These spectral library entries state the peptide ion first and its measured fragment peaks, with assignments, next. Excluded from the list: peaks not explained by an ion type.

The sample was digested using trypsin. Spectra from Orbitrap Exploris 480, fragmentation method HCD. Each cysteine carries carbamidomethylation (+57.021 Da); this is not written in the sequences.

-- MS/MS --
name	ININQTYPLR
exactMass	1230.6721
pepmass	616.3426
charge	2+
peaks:
    101.07 (5) = imm(Q)
    136.08 (5) = imm(Y)
    175.12 (13) = y_1
    183.15 (15) = internal PL-CO
    200.14 (23) = a_2
    211.11 (12) = b_2-NH3
    211.14 (8) = internal PL
    228.13 (100) = b_2
    243.11 (3) = internal NQ
    288.20 (3) = y_2
    324.19 (2) = b_3-NH3
    341.22 (8) = b_3
    342.18 (3) = internal NIN
    356.19 (3) = internal INQ
    368.23 (3) = y_3-NH3
    385.26 (33) = y_3
    438.23 (4) = b_4-NH3
    455.26 (3) = b_4
    548.32 (23) = y_4
    566.30 (3) = b_5-NH3
    583.32 (2) = b_5
    607.83 (4) = prec-NH3^2+
    649.37 (35) = y_5
    667.34 (2) = b_6-NH3
    684.37 (3) = b_6
    759.42 (4) = y_6-H2O
    760.40 (5) = y_6-NH3
    777.42 (30) = y_6
    847.43 (2) = b_7
    873.46 (3) = y_7-H2O
    874.44 (11) = y_7-NH3
    891.47 (81) = y_7
    987.52 (6) = y_8-NH3
    1004.55 (48) = y_8
    1101.56 (4) = y_9-NH3
    1118.60 (18) = y_9
Posterior probability: 0.99

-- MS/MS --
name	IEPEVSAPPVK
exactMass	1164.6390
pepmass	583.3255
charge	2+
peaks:
    102.05 (6) = imm(E)
    129.10 (9) = y_1-H2O
    130.09 (4) = y_1-NH3
    147.11 (13) = y_1
    197.13 (2) = internal PV
    199.11 (17) = internal EP-CO
    209.09 (1) = internal EP-H2O
    215.14 (43) = a_2
    227.10 (40) = internal EP
    243.13 (29) = b_2
    294.18 (3) = internal PPV
    312.19 (2) = a_3
    326.17 (11) = internal PEV
    343.23 (3) = y_3
    413.20 (2) = internal PEVS
    440.29 (41) = y_4
    453.26 (3) = y_9-H2O^2+
    462.26 (100) = y_9^2+
    484.24 (5) = internal PEVSA
    511.32 (7) = y_5
    581.29 (3) = internal PEVSAP
    598.35 (30) = y_6
    697.42 (47) = y_7
    808.45 (1) = y_8-H2O
    826.47 (21) = y_8
    923.52 (65) = y_9
    1034.55 (2) = y_10-H2O
    1052.56 (2) = y_10
Posterior probability: 0.99

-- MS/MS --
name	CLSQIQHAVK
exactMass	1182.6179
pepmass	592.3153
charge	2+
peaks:
    101.07 (54) = imm(Q)
    110.07 (13) = imm(H)
    129.10 (20) = y_1-H2O
    130.09 (9) = y_1-NH3
    133.04 (15) = a_1
    147.11 (21) = y_1
    246.13 (100) = a_2
    246.18 (7) = y_2
    274.12 (27) = b_2
    317.22 (5) = y_3
    361.15 (13) = b_3
    454.28 (13) = y_4
    455.76 (4) = y_8^2+
    469.73 (3) = b_8^2+
    471.20 (3) = b_4-H2O
    489.21 (5) = b_4
    582.34 (11) = y_5
    602.30 (3) = b_5
    695.42 (19) = y_6
    806.46 (4) = y_7-NH3
    823.48 (9) = y_7
    910.51 (81) = y_8
    921.43 (3) = b_8-NH3
    938.45 (6) = b_8
    1023.60 (6) = y_9
    1037.51 (7) = b_9
Posterior probability: 0.99

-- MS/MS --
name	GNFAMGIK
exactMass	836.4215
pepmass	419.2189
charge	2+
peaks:
    104.05 (2) = imm(M)
    120.08 (100) = imm(F)
    129.10 (21) = y_1-H2O
    130.09 (12) = y_1-NH3
    144.08 (4) = a_2
    147.11 (40) = y_1
    155.04 (21) = b_2-NH3
    172.07 (42) = b_2
    260.11 (3) = internal AMG
    260.20 (7) = y_2
    302.11 (10) = b_3-NH3
    302.15 (3) = internal MGI
    317.22 (21) = y_3
    319.14 (6) = b_3
    373.15 (10) = b_4-NH3
    407.17 (5) = internal FAMG
    448.26 (58) = y_4
    519.30 (34) = y_5
    666.36 (40) = y_6
Posterior probability: 0.99